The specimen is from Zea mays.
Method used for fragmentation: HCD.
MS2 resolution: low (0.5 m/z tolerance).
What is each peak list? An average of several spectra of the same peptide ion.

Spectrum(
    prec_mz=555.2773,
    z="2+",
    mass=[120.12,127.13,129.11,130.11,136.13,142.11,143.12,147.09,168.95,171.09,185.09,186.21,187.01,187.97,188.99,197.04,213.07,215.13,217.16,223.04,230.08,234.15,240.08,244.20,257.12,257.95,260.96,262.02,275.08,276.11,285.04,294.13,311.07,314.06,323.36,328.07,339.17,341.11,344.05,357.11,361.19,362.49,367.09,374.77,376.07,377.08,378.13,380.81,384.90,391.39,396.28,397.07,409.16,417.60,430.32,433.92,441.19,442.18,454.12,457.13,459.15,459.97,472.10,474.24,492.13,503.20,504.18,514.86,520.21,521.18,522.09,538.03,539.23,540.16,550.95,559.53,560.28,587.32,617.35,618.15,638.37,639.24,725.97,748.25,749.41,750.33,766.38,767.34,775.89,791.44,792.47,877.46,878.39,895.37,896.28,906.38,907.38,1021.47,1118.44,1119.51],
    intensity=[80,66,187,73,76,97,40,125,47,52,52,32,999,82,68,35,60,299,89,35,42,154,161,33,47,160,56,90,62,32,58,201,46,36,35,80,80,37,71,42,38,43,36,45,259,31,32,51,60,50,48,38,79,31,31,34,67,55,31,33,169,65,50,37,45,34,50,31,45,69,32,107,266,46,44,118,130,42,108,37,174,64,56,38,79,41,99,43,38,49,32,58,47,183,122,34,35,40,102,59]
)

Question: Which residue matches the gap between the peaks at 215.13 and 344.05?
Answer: Between the peaks lies a gap of 128.92, matching glutamate (E), for which the residue mass is 129.04.

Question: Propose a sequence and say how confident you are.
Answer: DVEQVYTQK - 99%

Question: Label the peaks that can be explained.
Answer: {"y1": 147.09, "y2": 275.08, "y3": 376.07, "y4": 539.23, "y5": 638.37, "y6": 766.38, "y7": 895.37, "b2": 215.13, "b3": 344.05, "b4": 472.10, "y1-H2O": 129.11, "y2-H2O": 257.12, "y7-H2O": 877.46, "b2-H2O": 197.04, "b4-H2O": 454.12, "a2": 187.01, "immonium Y": 136.13, "y3 M+1": 377.08, "y4 M+1": 540.16, "y5 M+1": 639.24, "y6 M+1": 767.34, "y7 M+1": 896.28}

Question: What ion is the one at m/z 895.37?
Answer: Peak at m/z 895.37, assigned y7: the last 7 residues (EQVYTQK), charge 1+.

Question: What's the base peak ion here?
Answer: That peak, m/z 187.01, is a2: the first 2 residues (DV), charge 1+, minus CO.